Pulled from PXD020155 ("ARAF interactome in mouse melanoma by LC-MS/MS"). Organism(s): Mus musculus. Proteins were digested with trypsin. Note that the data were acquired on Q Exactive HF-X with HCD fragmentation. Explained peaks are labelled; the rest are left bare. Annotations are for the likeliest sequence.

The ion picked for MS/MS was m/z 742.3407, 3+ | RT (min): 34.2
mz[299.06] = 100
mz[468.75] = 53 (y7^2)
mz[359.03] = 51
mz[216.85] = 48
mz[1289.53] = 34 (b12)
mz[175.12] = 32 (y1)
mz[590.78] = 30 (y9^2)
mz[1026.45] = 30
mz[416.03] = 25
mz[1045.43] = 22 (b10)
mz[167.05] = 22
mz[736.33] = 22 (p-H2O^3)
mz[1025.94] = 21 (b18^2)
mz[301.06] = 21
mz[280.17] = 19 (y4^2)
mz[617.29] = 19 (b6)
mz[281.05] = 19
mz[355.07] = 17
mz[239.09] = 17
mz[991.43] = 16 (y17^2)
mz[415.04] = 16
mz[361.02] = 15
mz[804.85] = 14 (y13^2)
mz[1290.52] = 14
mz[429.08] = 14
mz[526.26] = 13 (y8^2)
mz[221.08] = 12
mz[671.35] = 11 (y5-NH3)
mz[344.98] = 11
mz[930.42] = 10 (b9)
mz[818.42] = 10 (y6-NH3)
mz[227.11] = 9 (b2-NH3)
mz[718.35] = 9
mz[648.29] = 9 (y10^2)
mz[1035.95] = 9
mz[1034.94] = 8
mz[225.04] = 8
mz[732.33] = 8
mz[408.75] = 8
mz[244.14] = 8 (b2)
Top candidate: SRSQASPSEDEDTFELRDR
Conf.: 90%
Elemental formula: C89H141N29O38
Monoisotopic mass: 2223.9992 Da
Intensity explained: 42%
Cleavages seen: 8 of 18
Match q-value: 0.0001
Source protein: BTB/POZ domain-containing adapter for CUL3-mediated RhoA degradation protein 2 (Tnfaip1, O70479)
Position in protein: 273-291
Precursor neutral mass: 2224.000 Da